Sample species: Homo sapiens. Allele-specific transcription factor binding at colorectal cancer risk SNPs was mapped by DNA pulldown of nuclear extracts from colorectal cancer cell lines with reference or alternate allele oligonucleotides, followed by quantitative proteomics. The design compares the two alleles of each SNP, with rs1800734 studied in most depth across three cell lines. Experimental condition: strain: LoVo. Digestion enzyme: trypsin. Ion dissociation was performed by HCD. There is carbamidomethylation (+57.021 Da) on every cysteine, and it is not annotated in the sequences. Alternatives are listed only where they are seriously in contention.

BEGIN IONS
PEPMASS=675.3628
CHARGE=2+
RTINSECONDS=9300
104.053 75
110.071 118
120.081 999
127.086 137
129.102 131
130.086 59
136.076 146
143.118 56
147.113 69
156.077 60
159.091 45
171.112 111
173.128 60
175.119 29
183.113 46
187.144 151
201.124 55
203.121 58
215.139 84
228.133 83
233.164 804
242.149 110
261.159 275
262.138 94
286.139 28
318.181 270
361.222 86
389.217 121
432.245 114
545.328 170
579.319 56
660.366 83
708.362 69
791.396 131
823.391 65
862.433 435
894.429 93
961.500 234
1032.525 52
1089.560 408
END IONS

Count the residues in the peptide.
A total of 13 residues.

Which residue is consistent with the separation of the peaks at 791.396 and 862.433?
Delta = 71.037; match: alanine (A) (residue mass 71.037).

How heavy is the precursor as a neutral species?
It is 1348.711 Da, since (m/z − 1.00728) × 2 gives that value.

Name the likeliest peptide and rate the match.
FLGAVAMDLGIDK - high

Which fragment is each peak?
104.053 [Imm-M]; 120.081 [Imm-F]; 129.102 [y1-H2O]; 130.086 [y1-NH3]; 143.118 [internal LG-CO]; 147.113 [y1]; 171.112 [internal LG]; 228.133 [internal GAV]; 233.164 [a2]; 242.149 [internal LGA]; 261.159 [b2]; 262.138 [y2]; 286.139 [internal DLG]; 318.181 [b3]; 361.222 [a4]; 389.217 [b4]; 432.245 [y4]; 545.328 [y5]; 791.396 [y7]; 862.433 [y8]; 961.500 [y9]; 1089.560 [y11]

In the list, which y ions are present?
y1, y2, y4, y5, y7, y8, y9 and y11.

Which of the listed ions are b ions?
b2, b3 and b4.